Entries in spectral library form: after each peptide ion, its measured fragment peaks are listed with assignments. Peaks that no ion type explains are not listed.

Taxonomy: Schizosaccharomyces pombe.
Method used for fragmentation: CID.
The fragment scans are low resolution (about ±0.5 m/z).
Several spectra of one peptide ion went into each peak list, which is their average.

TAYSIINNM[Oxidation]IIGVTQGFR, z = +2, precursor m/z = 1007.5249
379.30	8 (y3)
507.30	9 (y4)
518.20	3 (b5-H2O)
608.30	89 (y5)
609.40	13 (y5 isotope)
631.30	3 (b6-H2O)
649.40	3 (b6)
707.40	9 (y6)
764.40	100 (y7)
765.40	20 (y7 isotope)
840.10	4 (y15²⁺)
877.50	31 (y8)
878.50	7 (y8 isotope)
921.50	8 (y16²⁺)
990.60	20 (y9)
991.50	5 (y9 isotope)
1137.50	16 (b10 or y10)
1232.50	14 (b11-H2O)
1233.50	19 (b11-NH3 or y11-H2O)
1250.50	31 (b11)
1251.60	24 (y11)
1252.70	5 (y11 isotope)
1307.80	4 (b12)
1365.60	25 (y12)
1366.70	10 (y12 isotope)
1388.70	15 (b13-H2O)
1389.60	22 (b13-NH3)
1390.70	7 (b13-NH3 isotope)
1406.60	39 (b13)
1407.70	19 (b13 isotope)
1478.80	16 (y13)
1489.80	4 (b14-H2O)
1617.70	4 (b15-H2O)
1618.70	4 (b15-H2O isotope)
1635.70	10 (b15)
1636.80	5 (b15 isotope)
1822.80	7 (b17-NH3)
1839.80	27 (b17)
1840.80	22 (b17 isotope)
Match probability: 0.99

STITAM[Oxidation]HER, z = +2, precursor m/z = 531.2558
175.10	6 (y1)
304.30	8 (y2)
380.70	16 (y6²⁺)
385.30	7 (b4-H2O)
403.30	5 (b4)
437.30	30 (y7²⁺)
441.30	7 (y3)
522.20	100 (p-H2O²⁺)
588.40	10 (y4)
659.20	14 (y5)
758.30	5 (b7)
760.40	39 (y6)
873.20	12 (y7)
887.40	7 (b8)
Match probability: 0.99

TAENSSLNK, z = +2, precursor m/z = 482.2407
145.20	7 (a2)
173.20	19 (b2)
244.20	4 (y2-NH3)
261.20	6 (y2)
302.10	4 (b3)
374.30	4 (y3)
443.30	3 (y4-H2O)
461.40	12 (y4)
473.40	100 (p-H2O²⁺)
503.30	4 (b5)
548.40	10 (y5)
662.40	36 (y6)
663.40	5 (y6 isotope)
703.40	5 (b7)
791.30	99 (y7)
792.40	19 (y7 isotope)
817.40	3 (b8)
Match probability: 0.99